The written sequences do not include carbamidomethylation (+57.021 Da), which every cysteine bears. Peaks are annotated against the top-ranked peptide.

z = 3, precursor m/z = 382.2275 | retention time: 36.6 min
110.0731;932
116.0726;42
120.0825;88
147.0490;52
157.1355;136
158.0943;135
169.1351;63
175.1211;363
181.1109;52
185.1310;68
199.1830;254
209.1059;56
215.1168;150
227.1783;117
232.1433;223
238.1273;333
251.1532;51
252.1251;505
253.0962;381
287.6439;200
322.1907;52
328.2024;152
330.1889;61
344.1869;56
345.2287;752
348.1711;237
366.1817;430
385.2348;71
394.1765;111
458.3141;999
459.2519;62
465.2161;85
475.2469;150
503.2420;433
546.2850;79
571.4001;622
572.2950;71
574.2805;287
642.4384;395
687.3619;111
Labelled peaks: y1 = 175.1211; y2 = 232.1433; y3 = 345.2287; y4 = 458.3141; y5 = 571.4001; y6 = 642.4384; b2 = 253.0962; b3 = 366.1817; b4 = 503.2420; b4^2 = 252.1251; b5 = 574.2805; b5^2 = 287.6439; b6 = 687.3619; b6^2 = 344.1869; y1-NH3 = 158.0943; y2-NH3 = 215.1168; y3-NH3 = 328.2024; b3-H2O = 348.1711; a4 = 475.2469; a5 = 546.2850; AL-CO internal = 157.1355; HA-CO internal = 181.1109; AL internal = 185.1310; LI-CO internal = 199.1830; HA internal = 209.1059; LI internal = 227.1783; IH internal = 251.1532; IHA internal = 322.1907; imm(H) = 110.0731
Interpretation: HDIHALILGR (prob. 0.99)
Mods: none
Chemical formula: C51H85N17O13
Matched intensity: 89%
Source protein: Glutaryl-CoA dehydrogenase, mitochondrial (GCDH, Q92947)
Protein's organism: Homo sapiens
Observed mass: 1143.661 Da
Residues the ladder does not order: H1-D2

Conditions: Material from Homo sapiens was analysed. The data were collected using HCD fragmentation.